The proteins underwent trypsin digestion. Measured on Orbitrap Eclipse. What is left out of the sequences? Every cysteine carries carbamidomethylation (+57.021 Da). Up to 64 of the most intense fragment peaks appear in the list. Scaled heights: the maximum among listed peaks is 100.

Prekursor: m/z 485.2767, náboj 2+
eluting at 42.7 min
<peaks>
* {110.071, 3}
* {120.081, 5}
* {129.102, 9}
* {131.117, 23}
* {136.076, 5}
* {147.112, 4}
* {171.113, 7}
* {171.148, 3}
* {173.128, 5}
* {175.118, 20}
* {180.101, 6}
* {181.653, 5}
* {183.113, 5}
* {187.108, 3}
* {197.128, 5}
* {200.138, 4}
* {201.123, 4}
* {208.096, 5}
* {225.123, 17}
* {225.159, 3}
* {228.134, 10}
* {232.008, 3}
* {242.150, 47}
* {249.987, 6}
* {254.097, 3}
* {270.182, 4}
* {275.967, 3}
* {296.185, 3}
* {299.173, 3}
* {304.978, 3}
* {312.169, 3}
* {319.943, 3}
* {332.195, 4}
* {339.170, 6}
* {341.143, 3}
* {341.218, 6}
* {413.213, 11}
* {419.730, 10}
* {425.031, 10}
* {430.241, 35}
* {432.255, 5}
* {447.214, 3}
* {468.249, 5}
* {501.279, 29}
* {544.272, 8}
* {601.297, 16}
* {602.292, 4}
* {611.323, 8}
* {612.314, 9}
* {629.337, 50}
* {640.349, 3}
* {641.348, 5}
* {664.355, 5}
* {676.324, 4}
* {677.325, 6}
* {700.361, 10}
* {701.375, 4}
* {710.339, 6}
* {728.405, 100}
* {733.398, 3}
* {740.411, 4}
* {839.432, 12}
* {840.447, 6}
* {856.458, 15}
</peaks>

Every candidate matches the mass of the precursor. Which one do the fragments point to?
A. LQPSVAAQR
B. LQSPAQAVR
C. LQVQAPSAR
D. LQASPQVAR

C, namely LQVQAPSAR. For the b and y ions, the match counts are 4 for A, 4 for B, 8 for C and 4 for D.

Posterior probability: 0.99
Labelled peaks:
y1+ 175.118
internal-QV-CO 200.138
b2-NH3+ 225.123
internal-QV 228.134
b2+ 242.150
internal-VQA 299.173
b3+ 341.218
y4-NH3+ 413.213
y8-H2O++ 419.730
y4+ 430.241
y5+ 501.279
y6-H2O+ 611.323
y6-NH3+ 612.314
y6+ 629.337
y7+ 728.405
y8-NH3+ 839.432
y8+ 856.458